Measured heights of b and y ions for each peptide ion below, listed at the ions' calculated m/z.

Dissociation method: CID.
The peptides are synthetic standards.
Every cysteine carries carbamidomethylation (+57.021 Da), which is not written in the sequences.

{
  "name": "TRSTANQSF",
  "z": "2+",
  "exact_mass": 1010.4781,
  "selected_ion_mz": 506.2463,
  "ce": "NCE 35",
  "productMz": [423.71, 759.37, 253.12, 846.41, 166.09, 495.22, 517.27, 631.32, 754.34, 381.18, 380.19, 258.16, 446.24, 345.19, 455.72, 566.26, 667.30, 223.62],
  "I": [100, 77, 59, 33, 22, 16, 16, 14, 13, 12, 10, 9, 4, 3, 3, 3, 3, 2],
  "annotation": ["b8(2+)", "b7", "y2", "b8", "y1", "y4", "b5", "b6", "y7", "y3", "b7(2+)", "b2", "b4", "b3", "y8(2+)", "y5", "y6", "b4(2+)"]
}

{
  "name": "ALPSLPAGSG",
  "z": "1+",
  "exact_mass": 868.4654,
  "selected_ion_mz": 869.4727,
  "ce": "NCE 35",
  "productMz": [685.35, 388.18, 794.44, 482.30, 707.41, 501.27, 650.39, 369.21, 579.35],
  "I": [100, 65, 17, 10, 8, 6, 4, 2, 2],
  "annotation": ["y8", "y5", "b9", "b5", "b8", "y6", "b7", "b4", "b6"]
}

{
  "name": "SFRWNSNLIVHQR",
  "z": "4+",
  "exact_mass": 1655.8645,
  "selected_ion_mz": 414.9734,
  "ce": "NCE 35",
  "productMz": [474.93, 440.24, 383.24, 483.78, 346.17, 326.70, 539.30, 235.11, 523.95, 389.69, 494.92, 540.80, 270.16, 322.85, 220.62, 303.18, 503.25, 691.33, 289.15, 391.21, 446.71, 652.39, 196.11, 422.89, 577.29, 633.84, 175.12, 360.87],
  "I": [100, 39, 30, 27, 17, 15, 12, 9, 9, 8, 7, 7, 6, 6, 4, 4, 4, 4, 3, 3, 3, 3, 2, 2, 2, 2, 1, 1],
  "annotation": ["y11(3+)", "y3", "y6(2+)", "y8(2+)", "b5(2+)", "y5(2+)", "y4", "b2", "y12(3+)", "b6(2+)", "b12(3+)", "y9(2+)", "y4(2+)", "y8(3+)", "y3(2+)", "y2", "b8(2+)", "b5", "b4(2+)", "b3", "b7(2+)", "y5", "b3(2+)", "y10(3+)", "b4", "y10(2+)", "y1", "y9(3+)"]
}

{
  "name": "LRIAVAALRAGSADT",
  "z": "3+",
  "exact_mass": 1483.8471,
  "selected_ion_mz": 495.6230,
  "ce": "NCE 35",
  "productMz": [625.89, 683.40, 546.85, 590.37, 482.82, 393.16, 431.22, 518.34, 521.22, 235.09, 404.77, 348.23, 695.46],
  "I": [100, 77, 50, 38, 31, 12, 12, 12, 12, 8, 8, 4, 4],
  "annotation": ["b13(2+)", "b14(2+)", "b11(2+)", "b12(2+)", "b9(2+)", "y4", "y9(2+)", "b10(2+)", "y6", "y2", "b8(2+)", "b7(2+)", "b7"]
}